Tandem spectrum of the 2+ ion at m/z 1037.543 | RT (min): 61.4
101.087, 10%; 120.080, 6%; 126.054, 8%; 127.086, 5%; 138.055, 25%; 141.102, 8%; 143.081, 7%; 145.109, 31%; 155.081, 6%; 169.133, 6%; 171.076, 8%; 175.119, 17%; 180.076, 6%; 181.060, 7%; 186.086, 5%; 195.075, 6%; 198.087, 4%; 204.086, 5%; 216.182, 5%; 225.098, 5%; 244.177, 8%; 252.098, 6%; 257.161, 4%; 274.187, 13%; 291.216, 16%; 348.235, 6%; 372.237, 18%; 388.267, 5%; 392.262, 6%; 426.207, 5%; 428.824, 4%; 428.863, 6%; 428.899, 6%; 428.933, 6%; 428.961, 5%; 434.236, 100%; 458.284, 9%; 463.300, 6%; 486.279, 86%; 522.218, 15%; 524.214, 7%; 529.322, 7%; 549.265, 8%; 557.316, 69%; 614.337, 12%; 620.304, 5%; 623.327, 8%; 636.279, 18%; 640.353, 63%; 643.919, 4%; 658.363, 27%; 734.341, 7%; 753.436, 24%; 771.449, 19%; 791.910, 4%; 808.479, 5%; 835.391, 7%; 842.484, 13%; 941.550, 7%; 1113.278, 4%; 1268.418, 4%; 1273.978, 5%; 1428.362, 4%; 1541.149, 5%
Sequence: [+144.1021]-VQNATLAVANITNADSATR, probability 0.90
Mods: an iTRAQ 4-plex tag on the N-terminus
Formula: C83[13C]3H148N27[15N]O31
Matched intensity: 63%
Bond coverage: 14 of 18
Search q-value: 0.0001
Species: Homo sapiens
Precursor neutral mass: 2073.071 Da
Stretches of unproven order: A9-I11, S16-T18
Matched peaks: 145.109 (whole tag), 175.119 (y1), 186.086 (internal NA), 216.182 (a1), 244.177 (b1), 372.237 (b2), 434.236 (y4), 458.284 (a3), 486.279 (b3), 529.322 (a4), 549.265 (y5), 557.316 (b4), 620.304 (y6), 640.353 (b5-H2O), 658.363 (b5), 734.341 (y7), 753.436 (b6-H2O), 771.449 (b6), 835.391 (y8), 842.484 (b7), 941.550 (b8)

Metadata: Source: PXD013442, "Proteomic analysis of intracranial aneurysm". Organism(s): Homo sapiens. Experimental condition: material: brain vessel tissue; groups in itraq mix: control and three intracranial aneurysm subgroups (pooled). The protease used was trypsin. The fragmentation method was HCD, and the measurements were made on LTQ Orbitrap.